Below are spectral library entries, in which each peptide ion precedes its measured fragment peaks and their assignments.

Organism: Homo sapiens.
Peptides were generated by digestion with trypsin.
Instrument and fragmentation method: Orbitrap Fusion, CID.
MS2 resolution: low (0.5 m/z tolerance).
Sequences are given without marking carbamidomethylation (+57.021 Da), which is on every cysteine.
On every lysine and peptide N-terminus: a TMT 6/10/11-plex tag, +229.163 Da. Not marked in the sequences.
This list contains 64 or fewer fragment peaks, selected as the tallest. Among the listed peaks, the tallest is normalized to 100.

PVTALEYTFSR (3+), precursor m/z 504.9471
175.2 3 y1+
243.0 3
262.1 9 y2+
263.0 2
290.9 5
299.9 5
328.2 2 y5-H2O++
328.8 1
337.4 13 y5++
356.5 34 b5++
383.7 2
384.4 2
392.6 4 y6-H2O++
393.4 3
401.9 6
409.2 27 y3+
410.2 8 y3+ M+1
411.1 1
421.0 56 b6++
426.3 2 b2+
449.4 3
458.5 4
484.6 2
488.6 4
492.2 1
493.4 26 b7-H2O++
498.4 1
499.3 100
510.2 18 y4+
511.3 10
512.4 1
527.4 4 b3+
528.4 1 b3+ M+1
539.0 4
544.3 5
553.1 84 b8++
554.5 1
578.6 1
597.1 5
598.3 30 b4+
599.4 12 b4+ M+1
600.5 2
602.9 1
603.8 2
617.4 14 b9-H2O++
618.2 11
626.7 12 b9++
655.2 3
656.2 5
660.0 1
670.3 17 b10++
673.3 44 y5+
674.4 21 y5+ M+1
675.4 2
678.7 1
711.4 15 b5+
712.5 9 b5+ M+1
784.2 4
785.2 2
786.2 1
802.4 16 y6+
803.5 12
840.4 29 b6+
841.6 23
Posterior probability: 99%

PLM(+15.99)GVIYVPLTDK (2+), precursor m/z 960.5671
376.3 7 y1+
440.3 2
592.3 1
646.1 1
679.5 2
743.3 3 b5+
792.6 4
802.4 14 y5+
803.6 1 y5+ M+1
850.3 2
856.5 4 b6+
897.2 1
901.5 3 y6+
914.6 1
916.7 2
921.2 2
925.3 2
926.9 2
927.8 5
928.6 100
929.8 1
930.5 3
933.7 1
934.4 2
940.5 1
941.9 1
942.7 1
944.6 4
945.3 2
947.0 1
948.0 1
951.6 2
989.7 1
1000.9 2
1014.2 1
1019.6 3 b7+
1020.6 2 b7+ M+1
1030.0 1
1054.6 5
1064.5 5 y7+
1079.8 2
1083.2 1
1084.7 1
1085.5 1
1090.8 1
1118.8 12 b8+
1155.2 1
1175.8 2
1177.7 6 y8+
1178.7 1 y8+ M+1
1228.7 1
1246.9 1
1333.8 4 y10+
1416.8 2
1481.0 4 y11+
1544.8 4 b12+
1627.0 1
Posterior probability: 99%